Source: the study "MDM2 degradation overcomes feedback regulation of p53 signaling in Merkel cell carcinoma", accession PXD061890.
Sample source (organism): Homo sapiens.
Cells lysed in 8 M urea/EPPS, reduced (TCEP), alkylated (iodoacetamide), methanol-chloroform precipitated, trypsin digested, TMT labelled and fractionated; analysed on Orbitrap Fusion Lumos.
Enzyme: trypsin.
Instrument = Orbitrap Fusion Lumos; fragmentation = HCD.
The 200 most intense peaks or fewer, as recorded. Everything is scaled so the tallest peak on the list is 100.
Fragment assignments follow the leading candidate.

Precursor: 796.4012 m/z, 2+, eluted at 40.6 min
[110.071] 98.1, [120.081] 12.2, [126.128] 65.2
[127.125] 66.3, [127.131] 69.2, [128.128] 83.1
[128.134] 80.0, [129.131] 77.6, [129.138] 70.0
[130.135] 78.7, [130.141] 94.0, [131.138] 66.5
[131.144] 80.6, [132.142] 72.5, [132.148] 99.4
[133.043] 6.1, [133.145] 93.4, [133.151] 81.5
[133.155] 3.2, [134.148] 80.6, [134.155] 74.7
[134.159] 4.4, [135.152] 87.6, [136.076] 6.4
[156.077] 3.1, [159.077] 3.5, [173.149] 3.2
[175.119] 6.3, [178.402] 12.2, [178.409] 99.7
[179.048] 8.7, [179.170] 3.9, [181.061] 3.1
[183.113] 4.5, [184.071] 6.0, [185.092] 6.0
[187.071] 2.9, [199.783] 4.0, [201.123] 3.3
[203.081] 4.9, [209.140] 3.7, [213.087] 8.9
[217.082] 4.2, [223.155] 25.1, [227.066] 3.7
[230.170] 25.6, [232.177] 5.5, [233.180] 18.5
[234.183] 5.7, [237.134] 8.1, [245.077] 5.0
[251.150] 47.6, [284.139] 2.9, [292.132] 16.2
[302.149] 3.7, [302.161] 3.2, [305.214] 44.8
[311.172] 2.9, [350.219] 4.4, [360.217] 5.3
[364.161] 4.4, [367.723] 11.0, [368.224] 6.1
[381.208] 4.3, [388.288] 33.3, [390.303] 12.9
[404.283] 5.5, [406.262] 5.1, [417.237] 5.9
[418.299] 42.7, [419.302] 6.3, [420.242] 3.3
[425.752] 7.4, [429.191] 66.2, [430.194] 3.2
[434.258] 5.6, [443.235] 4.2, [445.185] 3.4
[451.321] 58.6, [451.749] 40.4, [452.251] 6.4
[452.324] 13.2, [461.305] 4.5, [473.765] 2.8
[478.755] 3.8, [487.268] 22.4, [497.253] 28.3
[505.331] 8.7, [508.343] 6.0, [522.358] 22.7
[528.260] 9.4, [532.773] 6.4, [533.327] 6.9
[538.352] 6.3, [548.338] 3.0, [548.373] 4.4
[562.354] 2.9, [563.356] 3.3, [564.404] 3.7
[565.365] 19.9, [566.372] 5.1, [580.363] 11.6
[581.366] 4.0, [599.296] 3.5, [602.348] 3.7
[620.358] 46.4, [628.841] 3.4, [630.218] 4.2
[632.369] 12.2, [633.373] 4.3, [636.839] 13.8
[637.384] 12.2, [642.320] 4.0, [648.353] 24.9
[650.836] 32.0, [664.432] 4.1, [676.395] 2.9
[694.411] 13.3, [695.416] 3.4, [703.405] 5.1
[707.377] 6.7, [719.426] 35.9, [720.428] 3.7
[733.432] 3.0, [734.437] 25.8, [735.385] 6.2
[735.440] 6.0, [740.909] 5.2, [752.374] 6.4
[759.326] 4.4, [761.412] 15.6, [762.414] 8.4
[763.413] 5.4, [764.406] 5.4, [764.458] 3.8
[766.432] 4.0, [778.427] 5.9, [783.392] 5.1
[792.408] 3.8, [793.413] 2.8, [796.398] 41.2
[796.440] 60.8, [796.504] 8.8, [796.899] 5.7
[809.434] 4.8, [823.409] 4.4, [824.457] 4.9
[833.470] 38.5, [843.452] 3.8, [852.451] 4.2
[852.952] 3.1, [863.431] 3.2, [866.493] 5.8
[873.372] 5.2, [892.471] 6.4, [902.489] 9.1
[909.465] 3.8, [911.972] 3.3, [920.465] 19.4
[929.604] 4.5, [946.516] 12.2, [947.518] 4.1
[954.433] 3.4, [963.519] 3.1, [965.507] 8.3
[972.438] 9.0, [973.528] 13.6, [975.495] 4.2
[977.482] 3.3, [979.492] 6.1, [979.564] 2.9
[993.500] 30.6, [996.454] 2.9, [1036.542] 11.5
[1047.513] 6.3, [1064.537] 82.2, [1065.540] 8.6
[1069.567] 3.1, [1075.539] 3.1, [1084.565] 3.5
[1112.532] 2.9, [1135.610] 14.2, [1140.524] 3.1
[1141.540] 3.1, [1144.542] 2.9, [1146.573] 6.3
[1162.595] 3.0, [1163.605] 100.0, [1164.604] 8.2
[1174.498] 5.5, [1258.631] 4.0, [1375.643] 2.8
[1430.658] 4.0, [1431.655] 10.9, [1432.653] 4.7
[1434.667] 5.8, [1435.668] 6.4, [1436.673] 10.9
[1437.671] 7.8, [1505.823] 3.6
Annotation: 110.071 immonium H | 126.128 tag reporter | 127.125 tag reporter | 127.131 tag reporter | 128.128 tag reporter | 128.134 tag reporter | 129.131 tag reporter | 129.138 tag reporter | 130.135 tag reporter | 130.141 tag reporter | 131.138 tag reporter | 131.144 tag reporter | 132.142 tag reporter | 132.148 tag reporter | 133.043 immonium C(cam) | 133.145 tag reporter | 133.151 tag reporter | 133.155 tag reporter | 134.148 tag reporter | 134.155 tag reporter | 134.159 tag reporter | 135.152 tag reporter | 179.048 y1 | 209.140 int VH-CO | 223.155 int HL-CO | 237.134 int VH | 251.150 int HL | 292.132 y2 | 305.214 whole tag | 350.219 int VHL | 390.303 a1 | 418.299 b1 | 419.302 b1 iso1 | 429.191 y3 | 430.194 y3 iso1 | 445.185 int VNC[Carbamidomethyl]A | 505.331 b2 | 528.260 y4 | 599.296 y5 | 602.348 b3-H2O | 620.358 b3 | 642.320 b9-NH3++ | 650.836 b9++ | 707.377 b10++ | 719.426 b4 | 720.428 b4 iso1 | 759.326 y6 | 796.398 precursor++ | 796.899 precursor++ iso1 | 833.470 b5 | 873.372 y7 | 965.507 a6 | 972.438 y8 | 975.495 b6-H2O | 993.500 b6 | 1036.542 a7 | 1047.513 b7-NH3 | 1064.537 b7 | 1065.540 b7 iso1 | 1135.610 a8 | 1146.573 b8-NH3 | 1163.605 b8 | 1164.604 b8 iso1 | 1174.498 y10
Ranked matches:
#1 [TMTpro]-ISDVNC[Carbamidomethyl]AVHLC[Carbamidomethyl]	confident, 99%
PTMs: a TMTpro tag on the N-terminus, carbamidomethylation on C6 and carbamidomethylation on C11
Molecular formula: C60[13C]7H111N17[15N]2O21S2
Precursor error: +3.7 ppm
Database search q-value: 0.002
Order not shown by the fragments: none